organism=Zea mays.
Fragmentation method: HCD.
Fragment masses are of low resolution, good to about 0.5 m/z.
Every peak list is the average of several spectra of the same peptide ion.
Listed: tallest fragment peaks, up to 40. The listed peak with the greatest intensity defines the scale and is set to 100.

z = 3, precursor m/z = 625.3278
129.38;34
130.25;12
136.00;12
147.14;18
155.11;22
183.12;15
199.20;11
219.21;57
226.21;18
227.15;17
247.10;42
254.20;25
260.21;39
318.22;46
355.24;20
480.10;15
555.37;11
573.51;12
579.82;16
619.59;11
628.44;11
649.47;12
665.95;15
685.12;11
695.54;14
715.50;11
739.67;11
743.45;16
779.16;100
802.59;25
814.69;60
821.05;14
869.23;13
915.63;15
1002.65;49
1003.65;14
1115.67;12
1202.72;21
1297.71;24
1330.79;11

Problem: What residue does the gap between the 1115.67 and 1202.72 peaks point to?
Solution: The spacing comes out at 87.05. That corresponds to serine (S), residue mass 87.03.

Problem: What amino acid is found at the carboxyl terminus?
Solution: Lysine [K].

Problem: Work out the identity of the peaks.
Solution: 147.14 y1 +K, 260.21 y2 +I, 628.44 y5 +RPD, 715.50 y6 +S, 802.59 y7 +S, 915.63 y8 +L, 1002.65 y9 +S, 1115.67 y10 +L, 1202.72 y11 +S, 1330.79 y12 +Q, 665.95 y12^2, 779.16 y14^2 +PE, 814.69 y15^2 +A, 247.10 b2 +M[Oxidation]V, 318.22 b3 +A, 480.10 b9^2, 219.21 a2, 619.59 p-18^3, 1003.65 y9 iso1

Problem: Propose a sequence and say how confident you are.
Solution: M[Oxidation]VAPEQSLSLSSRPDIK
Probability: 0.99
Lower-ranked matches: none

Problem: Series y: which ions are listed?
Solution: y1, y2, y5, y6, y7, y8, y9, y10, y11, y12, y14 and y15.

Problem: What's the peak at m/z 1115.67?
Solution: m/z 1115.67 represents y10, namely the last 10 residues (LSLSSRPDIK), charge 1+.